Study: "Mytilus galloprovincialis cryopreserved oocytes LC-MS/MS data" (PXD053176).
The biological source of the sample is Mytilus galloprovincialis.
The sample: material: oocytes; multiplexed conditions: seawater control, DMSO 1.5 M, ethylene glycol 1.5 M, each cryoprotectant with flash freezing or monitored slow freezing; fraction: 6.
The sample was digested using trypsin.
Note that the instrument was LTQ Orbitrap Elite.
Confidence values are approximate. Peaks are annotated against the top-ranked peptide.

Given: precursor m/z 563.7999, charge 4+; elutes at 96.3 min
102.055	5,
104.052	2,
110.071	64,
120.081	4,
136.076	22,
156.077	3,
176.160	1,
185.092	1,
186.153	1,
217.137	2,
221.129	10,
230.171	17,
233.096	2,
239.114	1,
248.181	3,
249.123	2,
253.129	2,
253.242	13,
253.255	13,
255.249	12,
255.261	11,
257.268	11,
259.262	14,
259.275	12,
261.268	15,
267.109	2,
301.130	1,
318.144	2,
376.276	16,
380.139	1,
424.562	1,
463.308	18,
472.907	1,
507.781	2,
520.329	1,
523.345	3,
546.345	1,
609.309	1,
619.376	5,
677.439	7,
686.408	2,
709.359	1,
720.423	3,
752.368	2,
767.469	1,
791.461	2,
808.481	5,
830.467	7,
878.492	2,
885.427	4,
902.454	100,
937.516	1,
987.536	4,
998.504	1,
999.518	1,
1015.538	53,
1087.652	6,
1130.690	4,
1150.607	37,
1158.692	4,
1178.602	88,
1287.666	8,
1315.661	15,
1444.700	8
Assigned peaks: y1 +K[TMT6plex] = 376.28, y2 +S = 463.31, y4 +IT = 677.44, y5 +M = 808.48, y6 +E = 937.52, b6 = 902.45, b7 +L = 1015.54, b8 +Y = 1178.60, b9 +H = 1315.66, b10 +E = 1444.70, y3-H2O = 546.35, y5-NH3 = 791.46, b6-NH3 = 885.43, b7-NH3 = 998.50, a8 = 1150.61, a9 = 1287.67, int. HE-CO = 239.11, int. HE = 267.11, int. YH = 301.13, immonium E = 102.06, immonium M = 104.05, immonium H = 110.07, immonium Y = 136.08, intact tag = 230.17
Possible peptides:
1. [TMT6plex]-TREGNDLYHEMITSK[TMT6plex] (prob. 0.99)
Formula: C91[13C]8H160N24[15N]2O31S
Error: +1.4 ppm
Intensity explained: 72%
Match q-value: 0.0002
Protein's organism: Mytilus galloprovincialis
Residues whose order the peaks leave open: T1-D6, I12-T13